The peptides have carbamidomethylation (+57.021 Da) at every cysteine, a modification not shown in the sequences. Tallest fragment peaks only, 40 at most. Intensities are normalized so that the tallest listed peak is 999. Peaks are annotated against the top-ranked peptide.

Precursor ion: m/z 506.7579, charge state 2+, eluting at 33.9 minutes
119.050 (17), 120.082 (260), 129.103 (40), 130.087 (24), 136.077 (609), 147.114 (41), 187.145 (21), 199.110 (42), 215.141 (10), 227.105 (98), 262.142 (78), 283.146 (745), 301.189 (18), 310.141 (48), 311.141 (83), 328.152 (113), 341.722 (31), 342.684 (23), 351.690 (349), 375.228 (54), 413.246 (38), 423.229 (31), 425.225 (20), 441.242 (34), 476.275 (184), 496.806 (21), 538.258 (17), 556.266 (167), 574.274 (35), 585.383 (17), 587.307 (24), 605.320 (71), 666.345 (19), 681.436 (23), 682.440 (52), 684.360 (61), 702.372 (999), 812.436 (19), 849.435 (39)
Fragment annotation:
147.114,y1 +K
262.142,y2 +D
375.228,y3 +L
476.275,y4 +T
605.320,y5 +E
702.372,y6 +P
351.690,y6^2
849.435,y7 +F
425.225,y7^2
311.141,b2 +YF
129.103,y1-18
130.087,y1-17
587.307,y5-18
684.360,y6-18
342.684,y6-18^2
283.146,a2
187.145,TL-28 internal
199.110,PE-28 internal
215.141,TL internal
227.105,PE internal
310.141,PET-18 internal
328.152,PET internal
556.266,PETLD internal
120.082,F immonium
136.077,Y immonium
Candidate: YFPETLDK
Reliability: confident
Runners-up: nothing close
Chemical formula: C48H69N9O15
Matched intensity: 92%
Source protein: Cytoplasmic dynein 2 heavy chain 1 (DYNC2H1, Q8NCM8)
Location: 319-326
Organism: Homo sapiens
Stretches of unproven order: none

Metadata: Material from Homo sapiens was analysed. Proteolysis: trypsin. Fragmentation by HCD.